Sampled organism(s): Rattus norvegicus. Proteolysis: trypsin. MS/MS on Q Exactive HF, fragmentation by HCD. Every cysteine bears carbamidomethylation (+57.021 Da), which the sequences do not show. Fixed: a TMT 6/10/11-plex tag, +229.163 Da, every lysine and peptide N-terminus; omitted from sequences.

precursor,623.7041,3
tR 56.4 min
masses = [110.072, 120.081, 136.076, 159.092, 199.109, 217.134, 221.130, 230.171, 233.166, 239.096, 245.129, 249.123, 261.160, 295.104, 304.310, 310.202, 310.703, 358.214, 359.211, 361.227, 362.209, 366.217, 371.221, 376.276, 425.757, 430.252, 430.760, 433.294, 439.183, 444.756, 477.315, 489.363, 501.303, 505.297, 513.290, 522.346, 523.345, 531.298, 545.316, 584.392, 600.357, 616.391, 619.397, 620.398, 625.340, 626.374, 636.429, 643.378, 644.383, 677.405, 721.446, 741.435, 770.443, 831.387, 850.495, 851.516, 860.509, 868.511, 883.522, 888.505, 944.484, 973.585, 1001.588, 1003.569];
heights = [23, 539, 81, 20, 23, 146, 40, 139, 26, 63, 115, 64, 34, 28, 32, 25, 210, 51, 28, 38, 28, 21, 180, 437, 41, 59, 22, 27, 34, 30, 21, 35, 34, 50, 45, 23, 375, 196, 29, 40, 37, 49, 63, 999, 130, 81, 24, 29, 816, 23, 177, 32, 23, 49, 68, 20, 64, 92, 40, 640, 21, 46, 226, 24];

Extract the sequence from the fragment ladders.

For the precursor at m/z 623.7041 in charge state 3+, the neutral mass is 1868.090 Da.

y ladder as read from the C-terminus, with water plus a proton (19.018) as the base:
y1 376.276: +357.258 = K(+229.16)
y2 523.345: +147.069 = F
y3 620.398: +97.053 = P
y4 721.446: +101.048 = T
y5 868.511: +147.065 = F
End of the y ladder to MH+: 1000.59 = a stretch that the mass alone does not identify

Stepping through the b ions from the N-terminus, beginning from a proton (1.007):
b1 359.211: +358.204 = E with the terminal +229.16
b2 430.252: +71.041 = A
b3 531.298: +101.046 = T
b4 644.383: +113.085 = L/I
b5 741.435: +97.052 = P
b6 888.505: +147.070 = F
b7 1001.588: +113.083 = L/I

The peptide matched here is EATLPFLFTPFK; its mass is calculated as 1868.085 Da. These steps cannot tell L from I.

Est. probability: 99%
Annotation:
120.08 → immonium F
199.11 → int TP
217.13 → int PF-CO
221.13 → int FT-CO
230.17 → intact tag
233.17 → int FL-CO
245.13 → int PF
249.12 → int FT
261.16 → int FL
310.70 → y3++
358.21 → int LPF
359.21 → b1
361.23 → y4++
362.21 → int LFT
376.28 → y1
425.76 → y5-H2O++
430.25 → b2
513.29 → b3-H2O
523.35 → y2
531.30 → b3
616.39 → a4
620.40 → y3
626.37 → b4-H2O
644.38 → b4
721.45 → y4
741.44 → b5
860.51 → a6
868.51 → y5
888.51 → b6
1001.59 → b7